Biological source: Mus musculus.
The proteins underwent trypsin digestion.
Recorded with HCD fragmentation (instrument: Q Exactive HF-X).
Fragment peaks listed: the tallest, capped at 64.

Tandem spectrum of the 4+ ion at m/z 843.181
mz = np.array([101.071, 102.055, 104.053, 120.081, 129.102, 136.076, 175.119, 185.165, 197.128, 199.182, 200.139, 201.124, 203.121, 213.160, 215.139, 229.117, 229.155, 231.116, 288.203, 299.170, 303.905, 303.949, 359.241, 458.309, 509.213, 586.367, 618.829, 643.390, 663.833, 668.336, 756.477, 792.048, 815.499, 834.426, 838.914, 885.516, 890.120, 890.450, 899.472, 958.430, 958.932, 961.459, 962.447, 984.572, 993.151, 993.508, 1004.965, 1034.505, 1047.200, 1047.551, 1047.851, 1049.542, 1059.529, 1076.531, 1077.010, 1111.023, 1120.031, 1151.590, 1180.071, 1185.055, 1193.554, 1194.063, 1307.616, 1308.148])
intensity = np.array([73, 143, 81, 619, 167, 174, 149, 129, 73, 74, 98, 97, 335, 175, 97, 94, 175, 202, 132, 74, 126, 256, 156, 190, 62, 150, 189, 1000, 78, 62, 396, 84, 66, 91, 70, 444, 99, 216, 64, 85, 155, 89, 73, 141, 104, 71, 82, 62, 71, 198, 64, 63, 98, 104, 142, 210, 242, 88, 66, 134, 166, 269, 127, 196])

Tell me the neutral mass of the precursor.
Using (m/z − 1.00728) × 4, the mass is 3368.695 Da.

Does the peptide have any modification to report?
No, nothing to report.

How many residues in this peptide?
29 amino acid residues.

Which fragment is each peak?
175.12 = y1 +R | 288.20 = y2 +L | 359.24 = y3 +A | 458.31 = y4 +V | 586.37 = y5 +Q | 643.39 = y6 +G | 756.48 = y7 +L | 885.52 = y8 +E | 1047.20 = y27+++ | 231.12 = b2 +MV | 1120.03 = b19++ | 1193.55 = b20++ +F | 1307.62 = b22++ +VE | 1111.02 = b19-H2O++ | 1185.06 = b20-NH3++ | 203.12 = a2 | 197.13 = internal PV | 201.12 = internal ID-CO | 229.12 = internal ID | 299.17 = internal LGQ | 101.07 = immonium Q | 102.06 = immonium E | 104.05 = immonium M | 120.08 = immonium F | 136.08 = immonium Y | 1194.06 = b20++ isotope

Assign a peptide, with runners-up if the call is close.
- MVYDMENGKFPVRLENIDSFVELGQVALR	99%

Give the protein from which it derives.
Nicastrin (Ncstn, P57716), residues 342 to 370.